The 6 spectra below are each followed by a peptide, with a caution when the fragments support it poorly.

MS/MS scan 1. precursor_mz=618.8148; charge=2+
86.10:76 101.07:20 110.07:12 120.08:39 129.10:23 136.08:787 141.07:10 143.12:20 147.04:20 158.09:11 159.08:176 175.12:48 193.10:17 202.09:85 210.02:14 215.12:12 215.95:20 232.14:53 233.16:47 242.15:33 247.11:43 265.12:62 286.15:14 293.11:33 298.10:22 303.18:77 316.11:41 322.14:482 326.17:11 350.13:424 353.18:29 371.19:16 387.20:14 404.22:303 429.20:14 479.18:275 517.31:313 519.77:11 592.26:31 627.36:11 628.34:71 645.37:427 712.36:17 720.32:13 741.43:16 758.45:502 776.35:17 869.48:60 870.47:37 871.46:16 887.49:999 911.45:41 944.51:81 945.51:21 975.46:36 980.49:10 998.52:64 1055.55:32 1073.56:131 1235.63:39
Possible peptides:
  YE[Carbamidomethyl]ELQITAGR, probability 75%
Marked peaks:
887.49 y8
136.08 imm Y
758.45 y7
322.14 a2
645.37 y6
350.13 b2
517.31 y5
404.22 y4
479.18 b3
1073.56 y9
303.18 y3
86.10 imm L/I
628.34 y6-NH3
869.48 y8-H2O
232.14 y2
175.12 y1
316.11 internal E[Carbamidomethyl]E
870.47 y8-NH3
242.15 internal LQ
1055.55 y9-H2O
592.26 b4
353.18 internal ELQ-H2O
298.10 internal E[Carbamidomethyl]E-H2O
101.07 imm Q
741.43 y7-NH3
371.19 internal ELQ
387.20 y4-NH3
286.15 y3-NH3
429.20 internal E[Carbamidomethyl]EL
720.32 b5
215.12 y2-NH3
627.36 y6-H2O
158.09 y1-NH3

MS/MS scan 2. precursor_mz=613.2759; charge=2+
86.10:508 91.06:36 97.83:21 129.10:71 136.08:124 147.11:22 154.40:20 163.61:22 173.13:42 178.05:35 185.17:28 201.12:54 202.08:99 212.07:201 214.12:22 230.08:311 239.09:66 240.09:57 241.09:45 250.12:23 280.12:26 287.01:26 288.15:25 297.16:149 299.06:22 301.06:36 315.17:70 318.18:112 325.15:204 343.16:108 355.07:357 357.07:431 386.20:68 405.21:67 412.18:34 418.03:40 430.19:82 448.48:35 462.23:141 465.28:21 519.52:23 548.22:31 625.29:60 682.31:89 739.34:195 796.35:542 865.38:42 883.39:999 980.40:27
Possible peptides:
  [Formyl]-GGSISGGGYGSGGGK, probability 55%
  GGS[Formyl]ISGGGYGSGGGK, probability 30%
Same sequence; the site is what is uncertain.
Organism: Homo sapiens
Marked peaks (best match):
883.39 y11
796.35 y10
86.10 imm L/I
230.08 b3
325.15 b4-H2O
212.07 b3-H2O
739.34 y9
462.23 y6
136.08 imm Y
318.18 y4
343.16 b4
202.08 a3
682.31 y8
430.19 b5
129.10 y1-H2O
315.17 a4
405.21 y5
625.29 y7
201.12 internal SI
173.13 internal SI-CO
865.38 y11-H2O
412.18 b5-H2O
288.15 internal SIS
147.11 y1

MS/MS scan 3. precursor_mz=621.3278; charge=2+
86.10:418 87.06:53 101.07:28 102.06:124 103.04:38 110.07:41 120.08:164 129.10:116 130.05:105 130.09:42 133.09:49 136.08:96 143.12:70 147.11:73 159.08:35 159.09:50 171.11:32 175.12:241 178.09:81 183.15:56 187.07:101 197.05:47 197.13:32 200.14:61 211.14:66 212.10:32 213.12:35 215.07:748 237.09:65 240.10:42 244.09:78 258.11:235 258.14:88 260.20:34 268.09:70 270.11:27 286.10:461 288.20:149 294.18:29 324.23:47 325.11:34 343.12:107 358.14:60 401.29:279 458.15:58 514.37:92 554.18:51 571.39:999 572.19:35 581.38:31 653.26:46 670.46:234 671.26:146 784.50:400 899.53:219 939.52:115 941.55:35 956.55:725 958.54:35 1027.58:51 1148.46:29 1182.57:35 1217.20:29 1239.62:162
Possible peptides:
  [Formyl]-GEAGDNVGLLLR, probability 80%
Marked peaks:
571.39 y5
215.07 b2
956.55 y9
286.10 b3
86.10 imm L/I
784.50 y7
401.29 y3
175.12 y1
258.11 a3
670.46 y6
899.53 y8
288.20 y2
671.26 b7
102.06 imm E
939.52 y9-NH3
343.12 b4
187.07 a2
514.37 y4
244.09 internal AGD
143.12 internal GL-CO
268.09 b3-H2O
358.14 internal AGDN
458.15 b5
87.06 imm N
554.18 b6-H2O
197.05 b2-H2O
653.26 b7-H2O
572.19 b6
325.11 b4-H2O
171.11 internal GL

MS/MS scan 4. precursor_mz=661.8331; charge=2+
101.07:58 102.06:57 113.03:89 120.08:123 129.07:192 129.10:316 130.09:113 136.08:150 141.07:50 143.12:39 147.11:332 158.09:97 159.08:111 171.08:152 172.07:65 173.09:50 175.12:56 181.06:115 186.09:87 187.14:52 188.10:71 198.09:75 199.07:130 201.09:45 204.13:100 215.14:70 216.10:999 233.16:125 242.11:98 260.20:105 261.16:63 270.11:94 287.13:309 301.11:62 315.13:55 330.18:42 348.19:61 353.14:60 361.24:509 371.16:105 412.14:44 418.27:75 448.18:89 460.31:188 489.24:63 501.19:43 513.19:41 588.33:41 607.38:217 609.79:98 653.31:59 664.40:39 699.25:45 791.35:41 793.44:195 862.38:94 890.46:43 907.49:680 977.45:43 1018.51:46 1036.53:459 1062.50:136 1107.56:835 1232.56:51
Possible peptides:
  TNAENE[Carbamidomethyl]FVTIK, probability 75%
Marked peaks:
216.10 b2
1107.56 y9
907.49 y7
361.24 y3
1036.53 y8
147.11 y1
129.10 y1-H2O
287.13 b3
607.38 y5
793.44 y6
460.31 y4
199.07 b2-NH3
120.08 imm F
130.09 y1-NH3
260.20 y2
158.09 internal NA-CO
270.11 b3-NH3
448.18 internal NE[Carbamidomethyl]F
186.09 internal NA
198.09 b2-H2O
188.10 a2
215.14 internal TI
301.11 internal NE[Carbamidomethyl]
348.19 internal FVT
653.31 precursor-NH3++
102.06 imm E
315.13 internal NAE
187.14 internal TI-CO
173.09 internal AE-CO
1018.51 y8-H2O
699.25 b6-NH3
201.09 internal AE
501.19 internal AENE[Carbamidomethyl]
890.46 y7-NH3
330.18 internal FVT-H2O
513.19 b5-NH3

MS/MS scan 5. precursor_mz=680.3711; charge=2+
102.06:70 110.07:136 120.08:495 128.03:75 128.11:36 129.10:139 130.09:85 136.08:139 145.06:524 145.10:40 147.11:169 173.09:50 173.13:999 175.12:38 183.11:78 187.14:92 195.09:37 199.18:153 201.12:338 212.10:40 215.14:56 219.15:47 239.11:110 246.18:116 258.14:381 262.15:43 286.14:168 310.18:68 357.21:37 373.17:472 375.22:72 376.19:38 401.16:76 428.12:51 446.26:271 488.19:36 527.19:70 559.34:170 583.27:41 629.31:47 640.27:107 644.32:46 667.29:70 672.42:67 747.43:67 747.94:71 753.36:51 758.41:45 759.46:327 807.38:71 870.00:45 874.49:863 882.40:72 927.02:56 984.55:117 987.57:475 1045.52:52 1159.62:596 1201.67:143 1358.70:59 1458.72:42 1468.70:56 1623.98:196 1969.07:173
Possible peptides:
  SLD[Carbamidomethyl]LDSIIAEVK, probability 90%
Bonds covered: 10 of 11
Organism: Homo sapiens
Order not fixed by the main ion series: S1-L2
Marked peaks:
173.13 a2
874.49 y8
1159.62 y10
987.57 y9
373.17 b3
258.14 internal LD[Carbamidomethyl]-CO
201.12 b2
759.46 y7
446.26 y4
559.34 y5
147.11 y1
286.14 internal LD[Carbamidomethyl]
129.10 y1-H2O
246.18 y2
130.09 y1-NH3
183.11 b2-H2O
401.16 internal D[Carbamidomethyl]LD
375.22 y3
102.06 imm E
672.42 y6
583.27 b5-H2O
357.21 y3-H2O

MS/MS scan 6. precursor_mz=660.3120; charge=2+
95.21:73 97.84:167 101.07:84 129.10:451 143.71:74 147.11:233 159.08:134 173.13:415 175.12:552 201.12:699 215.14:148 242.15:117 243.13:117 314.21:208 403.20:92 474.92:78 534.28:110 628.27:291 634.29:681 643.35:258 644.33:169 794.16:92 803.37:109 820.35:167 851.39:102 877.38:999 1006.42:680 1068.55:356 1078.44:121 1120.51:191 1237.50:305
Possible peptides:
  SLLEGE[Carbamidomethyl]GSSGGGGR, probability 75%
Marked peaks:
877.38 y10
201.12 b2
634.29 y8
1006.42 y11
175.12 y1
173.13 a2
314.21 b3
820.35 y9
215.14 internal LE-CO
243.13 internal LE
403.20 y5

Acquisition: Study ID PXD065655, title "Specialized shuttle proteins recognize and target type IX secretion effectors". The material is from Flavobacterium johnsoniae. Proteins were cut into peptides with trypsin. For these measurements the instrument was Q Exactive Plus. Charge deconvolution was applied to those fragments whose charge was readable.